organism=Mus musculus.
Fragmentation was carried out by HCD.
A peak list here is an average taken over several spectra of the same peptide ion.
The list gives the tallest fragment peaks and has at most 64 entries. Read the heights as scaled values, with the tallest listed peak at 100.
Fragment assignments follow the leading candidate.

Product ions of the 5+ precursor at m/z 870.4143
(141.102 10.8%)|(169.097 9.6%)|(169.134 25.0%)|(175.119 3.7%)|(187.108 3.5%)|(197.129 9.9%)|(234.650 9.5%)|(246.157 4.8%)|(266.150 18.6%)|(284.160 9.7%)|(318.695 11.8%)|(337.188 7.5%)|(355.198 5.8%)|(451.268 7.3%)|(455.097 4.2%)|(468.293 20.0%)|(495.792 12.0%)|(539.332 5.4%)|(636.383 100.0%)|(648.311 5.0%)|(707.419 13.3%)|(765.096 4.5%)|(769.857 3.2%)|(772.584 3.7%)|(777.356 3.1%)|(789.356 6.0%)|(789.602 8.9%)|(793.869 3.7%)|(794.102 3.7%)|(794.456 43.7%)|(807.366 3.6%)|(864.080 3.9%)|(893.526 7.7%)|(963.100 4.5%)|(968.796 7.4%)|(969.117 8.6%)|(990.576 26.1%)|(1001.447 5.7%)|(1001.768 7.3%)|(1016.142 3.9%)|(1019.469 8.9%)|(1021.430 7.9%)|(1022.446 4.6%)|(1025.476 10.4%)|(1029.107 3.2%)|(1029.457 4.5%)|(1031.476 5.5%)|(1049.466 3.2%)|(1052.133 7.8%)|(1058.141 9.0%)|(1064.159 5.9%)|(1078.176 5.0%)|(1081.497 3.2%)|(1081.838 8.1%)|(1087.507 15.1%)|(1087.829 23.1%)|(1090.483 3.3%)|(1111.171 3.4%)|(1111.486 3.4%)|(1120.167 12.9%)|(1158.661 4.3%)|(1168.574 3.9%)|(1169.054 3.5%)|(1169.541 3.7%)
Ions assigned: internal PA-CO = 141.10 | internal PA = 169.10 | internal PV-CO = 169.13 | y1 = 175.12 | internal VS = 187.11 | internal PV = 197.13 | y4 2+ = 234.65 | b1 = 246.16 | internal PAP = 266.15 | internal PVS = 284.16 | y6 2+ = 318.70 | internal APAP = 337.19 | internal APVS = 355.20 | y4-NH3 = 451.27 | y4 = 468.29 | y10 2+ = 495.79 | y5 = 539.33 | y6 = 636.38 | b4 = 648.31 | y7 = 707.42 | b5 = 777.36 | y8 = 794.46 | b12 2+ = 807.37 | y9 = 893.53 | y10 = 990.58 | b16 2+ = 1019.47 | b7 = 1021.43 | b7 isotope = 1022.45 | b18-H2O 2+ = 1081.50 | b29 3+ = 1120.17 | y12 = 1158.66 | b19 2+ = 1168.57
What it could be:
  (+144.10)-TLC(+57.02)EEEDEGHIRPQQAAARPSSAEDTS(+79.97)PAPVSAPAPPVR (confidence 60%)
  (+144.10)-TLC(+57.02)EEEDEGHIRPQQAAARPSS(+79.97)AEDTSPAPVSAPAPPVR (confidence 15%)
  (+144.10)-TLC(+57.02)EEEDEGHIRPQQAAARPS(+79.97)SAEDTSPAPVSAPAPPVR (confidence 10%)
  (+144.10)-TLC(+57.02)EEEDEGHIRPQQAAARPSSAEDT(+79.97)SPAPVSAPAPPVR (confidence 5%)
Positional isomers that this scan does not fully resolve.